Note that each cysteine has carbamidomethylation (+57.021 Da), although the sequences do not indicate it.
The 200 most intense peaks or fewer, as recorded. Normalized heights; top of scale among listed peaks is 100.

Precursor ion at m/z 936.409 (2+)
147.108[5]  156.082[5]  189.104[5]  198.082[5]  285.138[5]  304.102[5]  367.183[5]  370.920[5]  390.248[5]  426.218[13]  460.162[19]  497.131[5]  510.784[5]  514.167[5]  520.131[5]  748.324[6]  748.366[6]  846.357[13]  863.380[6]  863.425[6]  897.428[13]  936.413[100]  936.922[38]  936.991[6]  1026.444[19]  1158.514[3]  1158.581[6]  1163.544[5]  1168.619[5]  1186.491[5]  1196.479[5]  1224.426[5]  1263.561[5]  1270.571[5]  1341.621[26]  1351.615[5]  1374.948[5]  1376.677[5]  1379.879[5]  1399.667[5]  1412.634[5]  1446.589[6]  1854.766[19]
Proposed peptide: CGNQAAIMEVDEQHNR (90%)
Chemical formula: C73H118N26O28S2
Matched intensity: 29%
Measured neutral mass: 1870.803 Da
Peak labels: a3 304.102; y3 426.218; b4 460.162; b5-17 514.167; b8 846.357; y7 897.428; y8 1026.444; y10 1270.571; y11 1341.621; y12 1412.634; b13 1446.589

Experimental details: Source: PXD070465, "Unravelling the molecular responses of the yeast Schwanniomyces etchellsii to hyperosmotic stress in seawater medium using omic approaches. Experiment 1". Sample conditions: organism: Schwanniomyces etchellsii; strain: CECT 11406; material: yeast cells. Digested with trypsin. Instrument = TripleTOF 6600+.